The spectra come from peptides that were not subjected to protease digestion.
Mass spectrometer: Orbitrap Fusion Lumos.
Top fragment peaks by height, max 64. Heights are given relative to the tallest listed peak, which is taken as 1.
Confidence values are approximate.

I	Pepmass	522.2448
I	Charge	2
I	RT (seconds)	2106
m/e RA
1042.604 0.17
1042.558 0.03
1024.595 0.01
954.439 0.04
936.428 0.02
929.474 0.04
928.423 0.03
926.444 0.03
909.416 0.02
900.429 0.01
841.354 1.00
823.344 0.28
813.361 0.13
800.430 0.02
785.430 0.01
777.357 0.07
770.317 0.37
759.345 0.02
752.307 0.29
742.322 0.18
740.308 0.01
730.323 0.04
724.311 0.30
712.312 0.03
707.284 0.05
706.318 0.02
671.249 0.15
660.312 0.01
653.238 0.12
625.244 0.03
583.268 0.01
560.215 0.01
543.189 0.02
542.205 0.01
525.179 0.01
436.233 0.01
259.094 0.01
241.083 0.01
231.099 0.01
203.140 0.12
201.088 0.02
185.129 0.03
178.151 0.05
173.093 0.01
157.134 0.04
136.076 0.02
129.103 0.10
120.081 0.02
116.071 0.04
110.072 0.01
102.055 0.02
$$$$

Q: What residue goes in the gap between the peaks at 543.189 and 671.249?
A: Measured gap 128.060 versus residue mass 128.059: a match to glutamine (Q).

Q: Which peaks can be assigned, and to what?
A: [(841.354, "b(7)"), (770.317, "b(6)"), (752.307, "b(6)-18"), (823.344, "b(7)-18"), (742.322, "a(6)"), (671.249, "b(5)"), (813.361, "a(7)"), (203.140, "y(2)"), (653.238, "b(5)-18"), (777.357, "b(7)-64"), (954.439, "b(8)"), (185.129, "y(2)-18"), (926.444, "a(8)"), (706.318, "b(6)-64"), (543.189, "b(4)"), (102.055, "a(1)"), (936.428, "b(8)-18"), (110.072, "imm H"), (241.083, "b(2)-18"), (231.099, "a(2)"), (542.205, "internal EM(ox)HQ"), (525.179, "b(4)-18"), (259.094, "b(2)"), (436.233, "internal HQVA")]

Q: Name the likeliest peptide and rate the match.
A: EEM(ox)HQVAIA
Estimated probability: 0.99

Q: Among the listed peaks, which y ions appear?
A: y2.

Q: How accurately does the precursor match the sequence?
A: Against the calculated m/z of 522.2449, the error is -0.3 ppm.

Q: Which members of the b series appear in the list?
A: b2, b4, b5, b6, b7 and b8.